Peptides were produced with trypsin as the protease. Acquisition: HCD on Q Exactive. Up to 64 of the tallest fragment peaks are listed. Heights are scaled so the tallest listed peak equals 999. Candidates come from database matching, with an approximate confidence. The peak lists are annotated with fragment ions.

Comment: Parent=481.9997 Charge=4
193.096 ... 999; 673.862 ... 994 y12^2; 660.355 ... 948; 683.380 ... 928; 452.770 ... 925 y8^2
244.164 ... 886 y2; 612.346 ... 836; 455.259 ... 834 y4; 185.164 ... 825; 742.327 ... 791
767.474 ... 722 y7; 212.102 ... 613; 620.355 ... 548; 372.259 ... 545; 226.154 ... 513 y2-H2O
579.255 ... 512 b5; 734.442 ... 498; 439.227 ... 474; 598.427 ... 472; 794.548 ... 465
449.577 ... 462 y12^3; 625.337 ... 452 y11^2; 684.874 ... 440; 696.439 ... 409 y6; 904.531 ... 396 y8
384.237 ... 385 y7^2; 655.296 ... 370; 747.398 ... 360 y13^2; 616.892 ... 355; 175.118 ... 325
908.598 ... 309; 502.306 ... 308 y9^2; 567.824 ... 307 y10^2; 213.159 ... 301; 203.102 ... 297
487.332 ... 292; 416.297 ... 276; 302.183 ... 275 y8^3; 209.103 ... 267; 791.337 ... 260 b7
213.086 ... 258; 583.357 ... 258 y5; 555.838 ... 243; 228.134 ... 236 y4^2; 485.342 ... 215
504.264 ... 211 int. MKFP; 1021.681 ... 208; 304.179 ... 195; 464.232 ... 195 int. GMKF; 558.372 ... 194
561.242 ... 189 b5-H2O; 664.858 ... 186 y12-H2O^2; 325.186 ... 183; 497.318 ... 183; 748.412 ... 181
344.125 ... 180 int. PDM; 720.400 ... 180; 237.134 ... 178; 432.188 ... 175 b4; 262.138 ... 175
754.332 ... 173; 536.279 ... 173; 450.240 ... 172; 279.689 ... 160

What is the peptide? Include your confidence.
1) DGMKFPDMVHALKPNPK (prob. 0.99)

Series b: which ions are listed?
b4, b5 and b7.

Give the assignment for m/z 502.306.
The m/z 502.306 peak is y9^2, meaning the last 9 residues (VHALKPNPK), charge 2+.

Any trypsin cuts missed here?
The chain stayed uncut after K4, which makes 1.

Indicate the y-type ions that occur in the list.
y2, y4, y5, y6, y7, y8, y9, y10, y11, y12 and y13.